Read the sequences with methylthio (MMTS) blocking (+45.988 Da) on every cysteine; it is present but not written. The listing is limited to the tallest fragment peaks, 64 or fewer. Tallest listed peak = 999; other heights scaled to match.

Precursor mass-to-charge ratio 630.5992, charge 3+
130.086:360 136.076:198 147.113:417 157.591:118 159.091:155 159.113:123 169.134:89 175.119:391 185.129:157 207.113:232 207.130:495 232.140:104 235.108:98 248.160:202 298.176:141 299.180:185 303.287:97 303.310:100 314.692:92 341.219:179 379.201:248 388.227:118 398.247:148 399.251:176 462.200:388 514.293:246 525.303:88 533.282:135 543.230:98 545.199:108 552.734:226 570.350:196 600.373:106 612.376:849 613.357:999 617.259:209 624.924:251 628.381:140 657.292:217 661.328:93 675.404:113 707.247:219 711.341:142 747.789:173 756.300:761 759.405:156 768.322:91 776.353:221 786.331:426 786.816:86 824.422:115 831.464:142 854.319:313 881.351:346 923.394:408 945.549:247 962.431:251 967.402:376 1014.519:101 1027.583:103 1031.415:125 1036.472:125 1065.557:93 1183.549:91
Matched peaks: b12 2+ (756.300), y6 (786.331), y1 (147.113), y7 (923.394), y7 2+ (462.200), b8 (967.402), y1-NH3 (130.086), y14 2+ (881.351), b7 (854.319), precursor-NH3 3+ (624.924), y3 (379.201), b9 2+ (552.734), b6 (707.247), y5 (657.292), b10 2+ (617.259), y2 (248.160), immonium Y (136.076), b12-NH3 2+ (747.789), y8 (1036.472), int HEYD (545.199), y9 (1183.549), y6-H2O (768.322), y12-NH3 2+ (786.816)
Putative peptide: KGDQCEFLHEYDMTK
Confidence: 99%
PTMs: only the fixed ones
Bonds covered: 9 of 14
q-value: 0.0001
Protein match: Cleavage and polyadenylation specificity factor subunit 4 (Cpsf4, Q8BQZ5)
Residues: 78-92
Observed mass: 1888.776 Da
Residues whose order the peaks leave open: G2-E6, Y11-D12

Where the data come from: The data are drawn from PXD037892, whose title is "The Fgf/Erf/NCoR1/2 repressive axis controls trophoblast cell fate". Sample source (organism): Mus musculus. The study asks how Fgf/Erk signalling inhibition in mouse trophoblast stem cells turns the repressor Erf into a partner of the NCoR1/2 co-repressor complex to drive differentiation. Flag-tagged Erf or Tbl1x was pulled down from nuclear extracts of PD0325901-treated cells and interactors were identified by mass spectrometry. These two runs are Tbl1x-3xFlag pull-downs after PD treatment. Sample conditions: strain: TSGFP trophoblast stem cell line; material: trophoblast stem cells; genotype: Tbl1x-3xFlag overexpression; treatment: PD0325901; dose: 3 µM; extract: anti-FLAG co-immunoprecipitation of nuclear extract, on-bead digest; method: Q Exactive HF. Proteolysis: trypsin. MS2 fragmentation method: HCD.